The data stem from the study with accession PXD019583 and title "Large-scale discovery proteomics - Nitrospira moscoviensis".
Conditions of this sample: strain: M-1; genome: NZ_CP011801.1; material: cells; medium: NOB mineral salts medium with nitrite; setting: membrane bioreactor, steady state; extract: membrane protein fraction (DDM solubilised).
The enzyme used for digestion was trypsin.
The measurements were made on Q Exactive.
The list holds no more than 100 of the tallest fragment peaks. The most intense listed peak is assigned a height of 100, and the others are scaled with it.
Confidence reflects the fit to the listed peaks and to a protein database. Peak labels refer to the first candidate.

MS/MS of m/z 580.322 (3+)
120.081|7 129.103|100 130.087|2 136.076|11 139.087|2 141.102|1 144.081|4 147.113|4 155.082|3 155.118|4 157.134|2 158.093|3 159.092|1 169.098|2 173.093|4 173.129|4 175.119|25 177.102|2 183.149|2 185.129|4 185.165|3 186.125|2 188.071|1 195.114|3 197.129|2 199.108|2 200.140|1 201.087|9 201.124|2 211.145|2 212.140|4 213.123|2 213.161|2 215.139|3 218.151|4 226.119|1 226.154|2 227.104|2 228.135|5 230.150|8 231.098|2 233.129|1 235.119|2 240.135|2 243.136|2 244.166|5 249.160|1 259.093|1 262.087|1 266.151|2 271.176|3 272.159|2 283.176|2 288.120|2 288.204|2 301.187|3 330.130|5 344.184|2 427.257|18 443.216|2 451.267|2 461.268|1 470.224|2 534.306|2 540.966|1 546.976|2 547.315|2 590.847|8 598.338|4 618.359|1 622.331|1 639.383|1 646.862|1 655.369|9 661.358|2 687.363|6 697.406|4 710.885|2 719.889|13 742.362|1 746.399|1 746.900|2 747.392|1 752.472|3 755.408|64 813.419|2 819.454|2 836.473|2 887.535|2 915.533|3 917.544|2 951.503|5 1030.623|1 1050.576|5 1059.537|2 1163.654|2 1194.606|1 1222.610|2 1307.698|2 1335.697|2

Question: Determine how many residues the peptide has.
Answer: 14 residues.

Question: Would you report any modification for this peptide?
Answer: No, nothing to report.

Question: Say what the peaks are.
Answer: 175.119 (y1) | 288.204 (y2) | 451.267 (y3) | 598.338 (y4) | 697.406 (y5) | 427.257 (y6²⁺) | 534.306 (y8²⁺) | 590.847 (y9²⁺) | 655.369 (y10²⁺) | 719.889 (y11²⁺) | 755.408 (y12²⁺) | 819.454 (y13²⁺) | 230.150 (b2) | 301.187 (b3) | 158.093 (y1-NH3) | 271.176 (y2-NH3) | 836.473 (y6-NH3) | 951.503 (y7-NH3) | 1050.576 (y8-NH3) | 1163.654 (y9-NH3) | 710.885 (y11-H2O²⁺) | 746.399 (y12-H2O²⁺) | 746.900 (y12-NH3²⁺) | 212.140 (b2-H2O) | 213.123 (b2-NH3) | 283.176 (b3-H2O) | 173.093 (int. AE-CO) | 185.165 (int. LV-CO) | 200.140 (int. KA) | 201.087 (int. AE) | 213.161 (int. LV) | 215.139 (int. EL-CO) | 231.098 (int. EE-CO) | 243.136 (int. EL) | 259.093 (int. EE) | 330.130 (int. AEE) | 443.216 (int. AEEL) | 120.081 (immonium F) | 136.076 (immonium Y)

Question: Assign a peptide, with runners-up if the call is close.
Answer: TKAEELVDRVFYIR
Match probability: 99%
Alternative assignments: none